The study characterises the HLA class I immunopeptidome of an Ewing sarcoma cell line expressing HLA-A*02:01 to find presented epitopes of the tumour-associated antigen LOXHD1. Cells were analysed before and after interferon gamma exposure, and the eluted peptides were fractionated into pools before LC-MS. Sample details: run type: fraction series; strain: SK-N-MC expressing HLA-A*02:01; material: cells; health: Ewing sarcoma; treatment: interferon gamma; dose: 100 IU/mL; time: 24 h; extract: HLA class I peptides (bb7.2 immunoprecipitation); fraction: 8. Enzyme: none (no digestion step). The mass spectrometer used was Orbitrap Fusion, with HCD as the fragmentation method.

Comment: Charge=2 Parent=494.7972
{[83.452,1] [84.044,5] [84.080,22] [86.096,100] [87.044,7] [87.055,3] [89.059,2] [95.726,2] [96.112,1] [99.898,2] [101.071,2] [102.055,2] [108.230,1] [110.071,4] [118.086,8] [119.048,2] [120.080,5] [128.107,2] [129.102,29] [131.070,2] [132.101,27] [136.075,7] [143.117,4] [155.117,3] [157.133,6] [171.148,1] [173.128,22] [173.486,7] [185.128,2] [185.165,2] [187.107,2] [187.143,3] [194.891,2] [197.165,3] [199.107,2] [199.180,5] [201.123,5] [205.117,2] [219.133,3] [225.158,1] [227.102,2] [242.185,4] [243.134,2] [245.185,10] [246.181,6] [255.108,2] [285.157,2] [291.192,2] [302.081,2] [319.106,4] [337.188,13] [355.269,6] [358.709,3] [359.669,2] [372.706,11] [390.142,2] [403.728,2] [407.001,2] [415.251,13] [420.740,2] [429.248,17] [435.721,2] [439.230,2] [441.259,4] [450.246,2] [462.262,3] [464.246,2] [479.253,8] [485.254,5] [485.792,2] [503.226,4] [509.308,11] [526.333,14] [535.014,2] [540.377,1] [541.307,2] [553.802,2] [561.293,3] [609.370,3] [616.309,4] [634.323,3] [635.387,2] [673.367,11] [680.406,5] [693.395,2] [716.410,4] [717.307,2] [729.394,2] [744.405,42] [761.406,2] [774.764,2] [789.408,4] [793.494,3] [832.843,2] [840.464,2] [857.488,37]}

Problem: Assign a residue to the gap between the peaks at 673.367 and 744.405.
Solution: Spacing 71.038 -> alanine (A), residue mass 71.037.

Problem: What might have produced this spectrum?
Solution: KLIGNM(+15.99)ALL - 99%

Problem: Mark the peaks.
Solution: [(84.080, "imm. K-NH3"), (86.096, "imm. L/I"), (87.055, "imm. N"), (132.101, "y1"), (157.133, "int(AL-CO)"), (185.128, "int(AL)"), (225.158, "b2-NH3"), (242.185, "b2"), (245.185, "y2"), (285.157, "int(IGN)"), (319.106, "int(GNM(+15.99))"), (337.188, "b6++"), (355.269, "b3"), (372.706, "b7++"), (390.142, "int(GNM(+15.99)A)"), (429.248, "b8++"), (485.792, "precursor-H2O++"), (509.308, "b5-NH3"), (526.333, "b5"), (609.370, "b6-CH4SO"), (634.323, "y6"), (673.367, "b6"), (680.406, "b7-CH4SO"), (716.410, "a7"), (744.405, "b7"), (793.494, "b8-CH4SO"), (840.464, "b8-NH3"), (857.488, "b8")]

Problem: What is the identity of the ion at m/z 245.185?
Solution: The ion observed at m/z 245.185 is y2. It represents the last 2 residues (LL), charge 1+.